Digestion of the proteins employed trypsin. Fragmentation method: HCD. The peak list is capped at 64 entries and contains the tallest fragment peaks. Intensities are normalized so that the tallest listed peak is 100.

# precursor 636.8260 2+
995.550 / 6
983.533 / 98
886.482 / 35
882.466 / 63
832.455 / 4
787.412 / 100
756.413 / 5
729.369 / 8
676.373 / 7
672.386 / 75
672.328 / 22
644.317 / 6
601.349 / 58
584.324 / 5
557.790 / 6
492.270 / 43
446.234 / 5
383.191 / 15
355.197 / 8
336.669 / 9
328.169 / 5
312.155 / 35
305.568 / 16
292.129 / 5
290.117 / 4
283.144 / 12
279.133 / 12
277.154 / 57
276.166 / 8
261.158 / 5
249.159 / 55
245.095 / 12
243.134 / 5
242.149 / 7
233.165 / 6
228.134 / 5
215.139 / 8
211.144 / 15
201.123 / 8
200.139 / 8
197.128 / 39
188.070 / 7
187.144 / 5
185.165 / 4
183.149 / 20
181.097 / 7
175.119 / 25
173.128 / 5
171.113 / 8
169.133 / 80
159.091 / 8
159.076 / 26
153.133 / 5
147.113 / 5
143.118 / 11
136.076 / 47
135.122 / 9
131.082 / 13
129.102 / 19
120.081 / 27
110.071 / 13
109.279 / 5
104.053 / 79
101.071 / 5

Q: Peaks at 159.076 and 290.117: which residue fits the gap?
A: Observed 131.041, residue mass 131.040, matched to methionine (M).

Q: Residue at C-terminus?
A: Arginine, symbol R.

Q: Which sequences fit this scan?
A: SAMPVDAPLCLR
Reliability: 0.99
Runners-up: none close

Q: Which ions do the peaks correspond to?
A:
ion	m/z
immonium M	104.053
a2	131.082
b2	159.076
int(PV-CO)	169.133
y1	175.119
int(PL-CO)	183.149
int(PV)	197.128
int(PL)	211.144
b3	290.117
int(PVD)	312.155
int(MPV)	328.169
int(PVDA)	383.191
y9++	492.270
y10++	557.790
y5-NH3	584.324
y5	601.349
y6	672.386
y7	787.412
y8	886.482
y9	983.533

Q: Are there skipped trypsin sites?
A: No, none.

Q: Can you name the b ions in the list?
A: b2 and b3.